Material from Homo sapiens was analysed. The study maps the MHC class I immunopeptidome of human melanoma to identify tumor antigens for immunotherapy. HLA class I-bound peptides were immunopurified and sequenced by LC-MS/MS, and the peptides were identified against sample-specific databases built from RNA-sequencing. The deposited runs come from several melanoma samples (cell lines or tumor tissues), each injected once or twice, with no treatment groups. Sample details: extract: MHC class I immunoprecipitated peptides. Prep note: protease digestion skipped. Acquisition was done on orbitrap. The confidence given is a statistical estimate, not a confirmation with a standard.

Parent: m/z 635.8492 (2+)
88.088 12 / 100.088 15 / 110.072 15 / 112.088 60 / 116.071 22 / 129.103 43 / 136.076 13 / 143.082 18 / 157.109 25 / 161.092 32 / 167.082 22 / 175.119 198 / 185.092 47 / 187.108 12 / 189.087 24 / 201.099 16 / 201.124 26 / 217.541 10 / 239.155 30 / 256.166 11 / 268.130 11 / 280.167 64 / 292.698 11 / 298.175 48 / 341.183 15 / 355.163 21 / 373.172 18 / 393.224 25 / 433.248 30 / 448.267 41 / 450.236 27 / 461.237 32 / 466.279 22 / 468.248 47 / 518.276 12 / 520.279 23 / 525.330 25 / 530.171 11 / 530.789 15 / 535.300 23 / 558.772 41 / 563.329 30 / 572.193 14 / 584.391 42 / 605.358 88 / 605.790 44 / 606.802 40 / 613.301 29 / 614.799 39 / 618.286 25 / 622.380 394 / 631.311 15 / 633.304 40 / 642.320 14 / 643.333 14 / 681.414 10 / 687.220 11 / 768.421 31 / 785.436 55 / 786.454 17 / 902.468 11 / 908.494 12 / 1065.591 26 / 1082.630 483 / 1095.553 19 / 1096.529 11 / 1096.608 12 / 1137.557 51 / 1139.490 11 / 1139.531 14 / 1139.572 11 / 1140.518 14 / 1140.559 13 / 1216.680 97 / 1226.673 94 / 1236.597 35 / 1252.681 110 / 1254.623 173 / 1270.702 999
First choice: STPSLYPPPRR
Match probability: 0.99
Other possibilities: -
PTMs: none | Formula: C57H91N17O16 | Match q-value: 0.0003 | Neutral mass: 1269.684 Da | Stretches of unproven order: S1-T2, P3-S4, P8-R10
Peak annotations: y1 +R at 175.119 | y4 +PPR at 525.330 | y5 +P at 622.380 | y6 +Y at 785.436 | y6^2 at 393.224 | b2 +ST at 189.087 | b4 +PS at 373.172 | y1-H2O at 157.109 | y5-NH3 at 605.358 | y6-NH3 at 768.421 | y9-NH3 at 1065.591 | b3-H2O at 268.130 | b4-H2O at 355.163 | b5-H2O at 468.248 | b6-H2O at 631.311 | a2 at 161.092 | PSL-H2O internal at 280.167 | PSL internal at 298.175 | PPPR internal at 448.267 | PSLY internal at 461.237 | immonium R-NH3 at 112.088 | immonium Y at 136.076